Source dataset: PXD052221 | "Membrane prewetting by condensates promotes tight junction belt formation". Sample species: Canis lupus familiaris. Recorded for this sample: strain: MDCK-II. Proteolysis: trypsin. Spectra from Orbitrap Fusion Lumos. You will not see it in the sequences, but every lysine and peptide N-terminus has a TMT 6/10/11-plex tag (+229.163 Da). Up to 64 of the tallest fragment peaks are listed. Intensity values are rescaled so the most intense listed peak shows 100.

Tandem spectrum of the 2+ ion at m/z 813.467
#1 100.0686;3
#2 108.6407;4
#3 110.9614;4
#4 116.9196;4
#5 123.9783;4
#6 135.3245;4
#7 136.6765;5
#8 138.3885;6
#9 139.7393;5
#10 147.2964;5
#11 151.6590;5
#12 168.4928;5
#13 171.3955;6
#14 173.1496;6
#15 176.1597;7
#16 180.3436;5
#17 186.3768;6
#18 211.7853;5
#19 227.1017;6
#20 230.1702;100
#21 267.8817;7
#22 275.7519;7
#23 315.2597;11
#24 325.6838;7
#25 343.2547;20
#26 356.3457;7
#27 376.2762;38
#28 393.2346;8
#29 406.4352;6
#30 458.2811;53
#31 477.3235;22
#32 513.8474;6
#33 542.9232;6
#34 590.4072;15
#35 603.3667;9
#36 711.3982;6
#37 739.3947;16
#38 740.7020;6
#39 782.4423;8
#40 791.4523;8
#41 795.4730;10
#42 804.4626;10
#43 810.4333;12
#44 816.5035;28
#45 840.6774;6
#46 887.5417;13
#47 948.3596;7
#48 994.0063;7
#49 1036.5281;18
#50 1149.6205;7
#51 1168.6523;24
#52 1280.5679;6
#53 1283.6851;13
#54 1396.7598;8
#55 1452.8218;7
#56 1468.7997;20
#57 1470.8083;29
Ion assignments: 227.1017 -> int(PE); 230.1702 -> cleaved tag; 315.2597 -> a1; 343.2547 -> b1; 376.2762 -> y1; 458.2811 -> b2; 477.3235 -> y2; 590.4072 -> y3; 711.3982 -> a5; 739.3947 -> b5; 782.4423 -> a6; 804.4626 -> precursor-H2O^2; 810.4333 -> b6; 816.5035 -> y5; 887.5417 -> y6; 1036.5281 -> b8; 1149.6205 -> b9; 1168.6523 -> y9; 1283.6851 -> y10
What it could be:
1. LDGAH[Oxidation]APELTK (confidence 0.70)
2. none of these (confidence 0.30)
Observed mass: 1624.919 Da